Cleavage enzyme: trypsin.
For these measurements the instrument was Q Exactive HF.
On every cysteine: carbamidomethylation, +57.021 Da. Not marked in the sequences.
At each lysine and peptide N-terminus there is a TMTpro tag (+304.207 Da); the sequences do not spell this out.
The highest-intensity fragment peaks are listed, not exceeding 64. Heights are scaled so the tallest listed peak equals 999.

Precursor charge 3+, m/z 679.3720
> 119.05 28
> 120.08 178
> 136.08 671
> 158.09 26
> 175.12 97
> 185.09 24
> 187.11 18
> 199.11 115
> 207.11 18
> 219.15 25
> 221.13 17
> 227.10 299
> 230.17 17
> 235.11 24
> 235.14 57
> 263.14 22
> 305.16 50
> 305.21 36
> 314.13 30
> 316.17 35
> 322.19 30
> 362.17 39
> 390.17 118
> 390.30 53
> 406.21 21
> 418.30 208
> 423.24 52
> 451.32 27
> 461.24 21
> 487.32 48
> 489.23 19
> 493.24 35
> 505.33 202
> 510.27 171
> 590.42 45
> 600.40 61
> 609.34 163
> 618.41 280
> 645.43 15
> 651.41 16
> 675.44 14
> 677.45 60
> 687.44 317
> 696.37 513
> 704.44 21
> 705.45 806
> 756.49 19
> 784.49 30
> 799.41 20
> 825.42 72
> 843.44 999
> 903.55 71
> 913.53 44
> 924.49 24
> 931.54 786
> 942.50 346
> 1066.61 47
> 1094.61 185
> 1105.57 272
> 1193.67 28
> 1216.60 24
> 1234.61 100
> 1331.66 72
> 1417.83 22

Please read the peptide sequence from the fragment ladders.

The precursor is at m/z 679.3720, its charge is 3+, and its neutral mass is 2035.094 Da.

The y series goes from the C-terminus, and its starting value is water plus a proton (19.018):
y1 175.12: +156.10 = R
y2 322.19: +147.07 = F
y3 423.24: +101.05 = T
y4 510.27: +87.03 = S
y5 609.34: +99.07 = V
y6 696.37: +87.03 = S
y7 843.44: +147.07 = F
y8 942.50: +99.06 = V
y9 1105.57: +163.07 = Y
y10 1234.61: +129.04 = E
y11 1331.66: +97.05 = P
Going from the last y ion to the whole peptide (MH+): 704.44 = unidentified residues

b ladder as read from the N-terminus, with a proton (1.007) as the base:
b1 418.30: +417.29 = L/I with the terminal +304.21
b2 505.33: +87.03 = S
b3 618.41: +113.08 = L/I
b4 705.45: +87.04 = S
b6 931.54: +226.09 = a gap consistent with E + P
b7 1094.61: +163.07 = Y
b8 1193.67: +99.06 = V

ISLSPEYVFSVSTFR is the matched peptide, and its calculated mass is 2035.095 Da. Note that the steps do not separate L from I.

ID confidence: near certain, 99%
Annotated peaks: y7 at 843.44 | b4 at 705.45 | b6 at 931.54 | Imm-Y at 136.08 | y6 at 696.37 | y8 at 942.50 | b4-H2O at 687.44 | internal PE at 227.10 | b3 at 618.41 | y9 at 1105.57 | b1 at 418.30 | b2 at 505.33 | b7 at 1094.61 | Imm-F at 120.08 | y4 at 510.27 | y5 at 609.34 | internal PEY at 390.17 | internal PE-CO at 199.11 | y10 at 1234.61 | y1 at 175.12 | y7-H2O at 825.42 | y11 at 1331.66 | a6 at 903.55 | b3-H2O at 600.40 | a4 at 677.45 | internal YV-CO at 235.14 | a1 at 390.30 | y3 at 423.24 | y2-NH3 at 305.16 | b2-H2O at 487.32 | a7 at 1066.61 | a3 at 590.42 | b6-H2O at 913.53 | whole tag at 305.21 | y4-NH3 at 493.24 | b5-H2O at 784.49 | internal SPE at 314.13 | y2 at 322.19 | b8 at 1193.67 | y1-NH3 at 158.09 | y8-H2O at 924.49 | internal SP at 185.09 | y10-H2O at 1216.60 | internal FS at 235.11 | internal YV at 263.14 | y3-NH3 at 406.21 | internal PEYV at 489.23 | internal FS-CO at 207.11 | internal SV at 187.11